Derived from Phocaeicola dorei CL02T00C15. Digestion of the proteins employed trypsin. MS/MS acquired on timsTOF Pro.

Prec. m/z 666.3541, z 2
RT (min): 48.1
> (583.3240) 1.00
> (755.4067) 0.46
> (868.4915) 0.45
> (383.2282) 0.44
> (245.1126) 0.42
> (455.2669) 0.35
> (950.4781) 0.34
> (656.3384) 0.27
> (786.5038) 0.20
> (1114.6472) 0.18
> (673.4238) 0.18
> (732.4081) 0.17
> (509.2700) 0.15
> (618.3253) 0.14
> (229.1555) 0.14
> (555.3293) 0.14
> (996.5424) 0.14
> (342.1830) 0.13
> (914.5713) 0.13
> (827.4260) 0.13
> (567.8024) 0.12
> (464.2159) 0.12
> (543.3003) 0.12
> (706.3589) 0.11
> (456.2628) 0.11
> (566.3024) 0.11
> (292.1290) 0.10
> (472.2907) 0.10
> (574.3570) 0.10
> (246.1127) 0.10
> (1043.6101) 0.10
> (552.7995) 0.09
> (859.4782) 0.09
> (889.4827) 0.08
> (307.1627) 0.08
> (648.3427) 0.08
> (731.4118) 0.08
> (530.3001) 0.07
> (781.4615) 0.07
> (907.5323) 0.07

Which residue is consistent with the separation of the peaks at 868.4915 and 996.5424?
The residue matching the gap of 128.0509 is glutamine (Q), residue mass 128.0586.

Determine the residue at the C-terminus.
Lysine (K).

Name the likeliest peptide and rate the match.
  ATYQIVFFNTK	0.99

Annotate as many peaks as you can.
755.4067 (y6+), 868.4915 (y7+), 656.3384 (y5+), 509.2700 (y4+), 996.5424 (y8+), 464.2159 (b4+)
Likely also present: AFAEQLVNLTVK (2+, m/z 666.88): 574.3570 (y5+), 673.4238 (y6+), 786.5038 (y7+), 1043.6101 (y9+), 1114.6472 (y10+)